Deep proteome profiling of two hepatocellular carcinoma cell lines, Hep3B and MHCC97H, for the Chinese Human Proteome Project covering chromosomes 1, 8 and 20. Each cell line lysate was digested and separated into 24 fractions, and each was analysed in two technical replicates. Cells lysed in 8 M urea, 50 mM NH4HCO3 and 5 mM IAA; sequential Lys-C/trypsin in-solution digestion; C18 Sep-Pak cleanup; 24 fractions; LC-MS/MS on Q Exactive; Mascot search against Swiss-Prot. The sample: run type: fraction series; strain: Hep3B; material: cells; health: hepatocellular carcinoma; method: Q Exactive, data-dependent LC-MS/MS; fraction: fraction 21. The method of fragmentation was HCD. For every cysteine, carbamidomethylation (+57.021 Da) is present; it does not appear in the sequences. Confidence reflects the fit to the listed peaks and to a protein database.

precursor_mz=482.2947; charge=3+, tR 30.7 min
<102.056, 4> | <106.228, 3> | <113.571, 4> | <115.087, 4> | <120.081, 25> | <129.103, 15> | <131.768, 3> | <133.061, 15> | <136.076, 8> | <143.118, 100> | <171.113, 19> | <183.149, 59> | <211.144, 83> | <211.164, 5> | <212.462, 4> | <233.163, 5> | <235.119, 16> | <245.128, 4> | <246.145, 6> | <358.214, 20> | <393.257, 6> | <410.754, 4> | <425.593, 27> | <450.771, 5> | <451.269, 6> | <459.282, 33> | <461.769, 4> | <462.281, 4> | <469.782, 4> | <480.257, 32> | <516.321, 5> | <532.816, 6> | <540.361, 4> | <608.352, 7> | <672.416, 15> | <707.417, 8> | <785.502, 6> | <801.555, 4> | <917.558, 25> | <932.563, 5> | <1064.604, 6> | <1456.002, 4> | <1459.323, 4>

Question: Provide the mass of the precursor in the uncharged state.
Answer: Neutral mass = 3 × (m/z − 1.00728) = 1443.862 Da.

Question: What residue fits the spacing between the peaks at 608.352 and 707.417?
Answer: They sit 99.065 apart, and that matches valine (V) (residue mass 99.068).

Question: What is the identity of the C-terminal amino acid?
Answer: N, that is, asparagine.

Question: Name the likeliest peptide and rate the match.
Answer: GLPLFPLVKPHIN - very strong

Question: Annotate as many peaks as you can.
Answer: 120.081 immonium F | 133.061 y1 | 143.118 a2 | 171.113 b2 | 183.149 int LP-CO | 211.144 int LP | 235.119 int PH | 245.128 int FP | 246.145 y2 | 358.214 int PLF | 410.754 y7++ | 425.593 y11+++ | 450.771 y8-NH3++ | 451.269 y8-NH3++ 13C | 459.282 y8++ | 462.281 int VKPH | 480.257 y4 | 532.816 y9++ | 608.352 y5 | 672.416 int PLVKPH | 707.417 y6 | 917.558 y8